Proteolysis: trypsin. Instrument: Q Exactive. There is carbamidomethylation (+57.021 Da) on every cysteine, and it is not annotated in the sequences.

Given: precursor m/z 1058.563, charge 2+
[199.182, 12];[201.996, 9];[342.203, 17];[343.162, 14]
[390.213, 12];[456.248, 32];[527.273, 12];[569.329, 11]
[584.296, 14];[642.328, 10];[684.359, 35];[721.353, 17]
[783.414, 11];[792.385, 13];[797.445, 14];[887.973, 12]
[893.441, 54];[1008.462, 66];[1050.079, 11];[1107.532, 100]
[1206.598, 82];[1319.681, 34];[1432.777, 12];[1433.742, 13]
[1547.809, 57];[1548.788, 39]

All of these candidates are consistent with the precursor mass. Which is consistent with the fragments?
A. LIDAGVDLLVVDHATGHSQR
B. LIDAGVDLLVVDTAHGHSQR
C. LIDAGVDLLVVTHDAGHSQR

B, i.e. LIDAGVDLLVVDTAHGHSQR.

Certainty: very strong
Assignments:
199.182  a2
342.203  b3
343.162  int. DAGV
390.213  y3
527.273  y4
569.329  b6
584.296  y5
684.359  b7
721.353  y6
792.385  y7
797.445  b8
887.973  y17++
893.441  y8
1008.462  y9
1107.532  y10
1206.598  y11
1319.681  y12
1432.777  y13
1547.809  y14